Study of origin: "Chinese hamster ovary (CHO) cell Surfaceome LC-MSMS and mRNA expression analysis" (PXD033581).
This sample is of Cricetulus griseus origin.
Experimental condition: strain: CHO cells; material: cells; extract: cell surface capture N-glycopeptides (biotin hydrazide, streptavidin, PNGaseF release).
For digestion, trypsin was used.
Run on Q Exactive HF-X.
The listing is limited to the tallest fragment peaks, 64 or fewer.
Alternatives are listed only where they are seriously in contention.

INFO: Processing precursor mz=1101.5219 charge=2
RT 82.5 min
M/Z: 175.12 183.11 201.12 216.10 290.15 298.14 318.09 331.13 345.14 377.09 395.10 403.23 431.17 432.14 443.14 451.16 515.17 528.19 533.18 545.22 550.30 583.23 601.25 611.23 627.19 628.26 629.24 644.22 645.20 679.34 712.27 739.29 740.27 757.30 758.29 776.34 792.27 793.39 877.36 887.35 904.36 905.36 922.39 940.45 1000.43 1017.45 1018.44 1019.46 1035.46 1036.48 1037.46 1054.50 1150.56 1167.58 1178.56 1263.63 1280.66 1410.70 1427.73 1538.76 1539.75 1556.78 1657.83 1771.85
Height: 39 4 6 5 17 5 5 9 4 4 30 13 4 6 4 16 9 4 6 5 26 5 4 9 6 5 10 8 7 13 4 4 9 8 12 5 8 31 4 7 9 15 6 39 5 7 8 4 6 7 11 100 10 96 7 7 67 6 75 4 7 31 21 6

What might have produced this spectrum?
LSDN(+0.98)NTEFLLNFNEFIDR, 0.98

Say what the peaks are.
y1 at 175.12, y2 at 290.15, y3 at 403.23, y4 at 550.30, y5 at 679.34, y6 at 793.39, y7 at 940.45, y8 at 1054.50, y9 at 1167.58, y10 at 1280.66, y11 at 1427.73, y12 at 1556.78, y13 at 1657.83, b2 at 201.12, b4 at 431.17, b5 at 545.22, b8 at 922.39, b9 at 1035.46, y8-H2O at 1036.48, y8-NH3 at 1037.46, y9-NH3 at 1150.56, y10-NH3 at 1263.63, y11-NH3 at 1410.70, y12-H2O at 1538.76, y12-NH3 at 1539.75, b2-H2O at 183.11, b3-H2O at 298.14, b6-H2O at 628.26, b6-NH3 at 629.24, b7-H2O at 757.30, b7-NH3 at 758.29, b8-H2O at 904.36, b8-NH3 at 905.36, b9-H2O at 1017.45, b9-NH3 at 1018.44, int. NT at 216.10, int. SDN(+0.98) at 318.09, int. NTE at 345.14, int. SDN(+0.98)N at 432.14

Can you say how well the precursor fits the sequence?
Since the calculated m/z is 1101.5211, the error works out to +0.7 ppm.